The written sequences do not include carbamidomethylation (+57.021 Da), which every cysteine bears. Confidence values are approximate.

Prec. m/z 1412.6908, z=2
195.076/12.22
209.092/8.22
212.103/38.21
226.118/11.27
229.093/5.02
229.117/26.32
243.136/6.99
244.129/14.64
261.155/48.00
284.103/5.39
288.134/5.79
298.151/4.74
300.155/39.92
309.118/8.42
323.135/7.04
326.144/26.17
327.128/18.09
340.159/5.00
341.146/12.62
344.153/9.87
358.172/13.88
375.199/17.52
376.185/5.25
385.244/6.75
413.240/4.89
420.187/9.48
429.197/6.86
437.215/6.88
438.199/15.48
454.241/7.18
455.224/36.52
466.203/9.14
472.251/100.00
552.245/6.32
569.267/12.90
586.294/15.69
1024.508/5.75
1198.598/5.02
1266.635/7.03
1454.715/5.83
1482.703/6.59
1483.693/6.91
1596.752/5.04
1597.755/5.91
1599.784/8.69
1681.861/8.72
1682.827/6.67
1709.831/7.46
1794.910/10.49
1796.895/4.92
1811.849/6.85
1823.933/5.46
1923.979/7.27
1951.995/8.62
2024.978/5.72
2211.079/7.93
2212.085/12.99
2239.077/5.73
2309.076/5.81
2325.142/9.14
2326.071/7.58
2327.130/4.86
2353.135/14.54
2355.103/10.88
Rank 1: LDALEPDNRIESEGGLIETWNPNNK
Probability: 99%
Alternative assignments: none found
Elemental formula: C121H190N34O44 | Monoisotopic mass: 2823.3675 Da | Intensity explained: 68%
Fragment ions: 212.103 = int NP, 229.093 = int NN, 229.117 = b2, 244.129 = y2-NH3, 261.155 = y2, 288.134 = int TW, 300.155 = b3, 326.144 = int NPN, 327.128 = int PDN, 358.172 = y3-NH3, 375.199 = y3, 385.244 = a4, 413.240 = b4, 429.197 = int DALE, 454.241 = y4-H2O, 455.224 = y4-NH3, 472.251 = y4, 569.267 = y5-NH3, 586.294 = y5, 1024.508 = b9, 1266.635 = b11, 1454.715 = a13, 1482.703 = b13, 1483.693 = b13 M+1, 1596.752 = b15, 1597.755 = b15 M+1, 1709.831 = b16, 2211.079 = a20, 2212.085 = a20 M+1, 2239.077 = b20, 2325.142 = a21, 2353.135 = b21

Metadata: Enzyme used for proteolysis: trypsin. The method of fragmentation was HCD.